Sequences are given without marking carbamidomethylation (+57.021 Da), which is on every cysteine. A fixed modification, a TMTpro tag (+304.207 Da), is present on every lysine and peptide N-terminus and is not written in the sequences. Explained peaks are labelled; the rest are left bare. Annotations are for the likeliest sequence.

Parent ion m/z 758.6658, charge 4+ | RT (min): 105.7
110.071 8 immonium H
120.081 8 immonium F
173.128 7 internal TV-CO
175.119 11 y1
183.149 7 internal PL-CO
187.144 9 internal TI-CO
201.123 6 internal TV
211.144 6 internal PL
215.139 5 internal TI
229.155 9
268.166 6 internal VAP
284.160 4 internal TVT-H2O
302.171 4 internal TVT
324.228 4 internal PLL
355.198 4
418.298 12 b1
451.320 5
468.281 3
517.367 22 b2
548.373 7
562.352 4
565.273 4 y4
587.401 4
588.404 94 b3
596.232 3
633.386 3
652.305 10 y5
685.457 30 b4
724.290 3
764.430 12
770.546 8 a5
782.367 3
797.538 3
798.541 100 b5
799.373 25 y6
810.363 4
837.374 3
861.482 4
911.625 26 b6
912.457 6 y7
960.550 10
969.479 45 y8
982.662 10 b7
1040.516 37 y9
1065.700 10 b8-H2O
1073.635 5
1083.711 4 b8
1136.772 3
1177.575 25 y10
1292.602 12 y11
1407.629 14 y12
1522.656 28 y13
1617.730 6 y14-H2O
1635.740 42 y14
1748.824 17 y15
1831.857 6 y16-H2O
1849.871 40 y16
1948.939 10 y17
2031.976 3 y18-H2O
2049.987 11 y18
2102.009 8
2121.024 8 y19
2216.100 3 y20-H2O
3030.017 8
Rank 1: LVAPLLATVTILDDDHAGIFSFQDR (0.99)
Mods: only the fixed ones; Chemical formula: C132[13C]7H220N32[15N]2O41; Monoisotopic mass: 3030.6351 Da; Precursor error: -0.3 ppm; Share of listed intensity explained: 87%; Backbone bonds with an ion: 22 of 24; Protein's organism: Rattus norvegicus; Measured neutral mass: 3030.634 Da

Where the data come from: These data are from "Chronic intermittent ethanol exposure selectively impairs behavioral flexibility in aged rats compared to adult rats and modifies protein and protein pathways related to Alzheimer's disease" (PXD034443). In terms of species, the sample is from Rattus norvegicus. Conditions of this sample: material: hippocampus; time: young adult (8 weeks old at start); tmt mix: ethanol gavage and water gavage rats; fraction: 16. Enzyme used for proteolysis: trypsin. Run on Q Exactive HF.